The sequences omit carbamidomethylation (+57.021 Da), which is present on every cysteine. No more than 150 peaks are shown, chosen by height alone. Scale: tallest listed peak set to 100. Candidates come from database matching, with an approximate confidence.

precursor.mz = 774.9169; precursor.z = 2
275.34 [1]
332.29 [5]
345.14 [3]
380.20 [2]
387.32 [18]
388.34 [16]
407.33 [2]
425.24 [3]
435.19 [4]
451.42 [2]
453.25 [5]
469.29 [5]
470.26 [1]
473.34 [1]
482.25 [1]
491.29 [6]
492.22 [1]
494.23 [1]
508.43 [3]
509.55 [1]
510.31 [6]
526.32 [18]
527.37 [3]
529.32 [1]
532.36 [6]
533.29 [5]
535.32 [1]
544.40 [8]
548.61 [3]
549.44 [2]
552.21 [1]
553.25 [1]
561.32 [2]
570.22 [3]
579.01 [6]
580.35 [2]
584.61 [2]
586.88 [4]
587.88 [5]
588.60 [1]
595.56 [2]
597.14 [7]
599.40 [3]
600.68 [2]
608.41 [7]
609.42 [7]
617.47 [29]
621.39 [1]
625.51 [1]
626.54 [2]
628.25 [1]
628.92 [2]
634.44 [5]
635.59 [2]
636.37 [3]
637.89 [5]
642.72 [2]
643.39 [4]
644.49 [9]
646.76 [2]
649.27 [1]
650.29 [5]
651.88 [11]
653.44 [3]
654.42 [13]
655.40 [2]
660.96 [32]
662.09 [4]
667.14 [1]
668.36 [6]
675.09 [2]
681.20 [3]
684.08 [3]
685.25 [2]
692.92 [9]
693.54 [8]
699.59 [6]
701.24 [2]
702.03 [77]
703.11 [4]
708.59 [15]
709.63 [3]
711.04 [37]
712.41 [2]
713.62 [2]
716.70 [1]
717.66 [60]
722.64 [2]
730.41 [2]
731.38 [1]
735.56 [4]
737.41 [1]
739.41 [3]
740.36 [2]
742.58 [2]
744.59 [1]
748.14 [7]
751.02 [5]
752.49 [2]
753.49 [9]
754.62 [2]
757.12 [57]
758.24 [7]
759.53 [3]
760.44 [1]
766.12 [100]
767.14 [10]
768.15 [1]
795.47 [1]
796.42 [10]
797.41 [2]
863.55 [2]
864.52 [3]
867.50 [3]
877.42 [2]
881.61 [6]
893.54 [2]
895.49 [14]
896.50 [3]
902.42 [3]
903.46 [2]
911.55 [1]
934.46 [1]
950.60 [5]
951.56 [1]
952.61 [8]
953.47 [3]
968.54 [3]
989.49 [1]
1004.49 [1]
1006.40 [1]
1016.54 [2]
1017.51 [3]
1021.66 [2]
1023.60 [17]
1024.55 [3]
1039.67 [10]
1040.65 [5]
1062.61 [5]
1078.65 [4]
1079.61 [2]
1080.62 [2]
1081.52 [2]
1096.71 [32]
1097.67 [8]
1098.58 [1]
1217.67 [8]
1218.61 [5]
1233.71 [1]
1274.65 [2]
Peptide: DLSHGSAQVKGHGKK
Est. probability: 99%
Lower-ranked matches: -
Mods: none; Elemental formula: C65H109N23O21; Calculated monoisotopic mass: 1547.8168 Da; Precursor mass error: +1.6 ppm; Explained intensity: 58%; Specificity: one end was not made by the enzyme; Residues the ladder does not order: none
Explained peaks: 332.29 is y3 +GKK, 469.29 is y4 +H, 526.32 is y5 +G, 654.42 is y6 +K, 753.49 is y7 +V, 881.61 is y8 +Q, 952.61 is y9 +A, 1039.67 is y10 +S, 1096.71 is y11 +G, 617.47 is y12++ +H, 660.96 is y13++ +S, 717.66 is y14++ +L, 453.25 is b4, 510.31 is b5 +G, 668.36 is b7 +SA, 796.42 is b8 +Q, 895.49 is b9 +V, 1023.60 is b10 +K, 1080.62 is b11 +G, 1217.67 is b12 +H, 1274.65 is b13 +G, 702.03 is b14++ +K, 508.43 is y5-H2O, 735.56 is y7-H2O, 864.52 is y8-NH3, 1021.66 is y10-H2O, 1078.65 is y11-H2O, 651.88 is y13-H2O++, 708.59 is y14-H2O++, 435.19 is b4-H2O, 650.29 is b7-H2O, 1062.61 is b11-H2O, 425.24 is a4, 867.50 is a9, 766.12 is p-H2O++, 470.26 is y4 M+1, 509.55 is y5-H2O M+1, 527.37 is y5 M+1, 655.40 is y6 M+1, 754.62 is y7 M+1, 797.41 is b8 M+1, 896.50 is b9 M+1, 953.47 is y9 M+1, 1024.55 is b10 M+1, 1040.65 is y10 M+1, 1081.52 is b11 M+1, 1097.67 is y11 M+1, 1218.61 is b12 M+1

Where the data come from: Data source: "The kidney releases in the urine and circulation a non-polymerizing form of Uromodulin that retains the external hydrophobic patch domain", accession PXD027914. Organism of origin: Homo sapiens. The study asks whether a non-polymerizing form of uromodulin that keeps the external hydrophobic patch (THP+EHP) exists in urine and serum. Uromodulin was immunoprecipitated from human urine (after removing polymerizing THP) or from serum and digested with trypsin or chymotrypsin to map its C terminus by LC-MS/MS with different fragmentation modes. Experimental condition: method: Orbitrap Fusion Lumos, chymotrypsin digest, CID. The peptides result from digestion with chymotrypsin. Fragmentation method: CID. Low-resolution MS/MS; allow 0.5 m/z on fragment masses.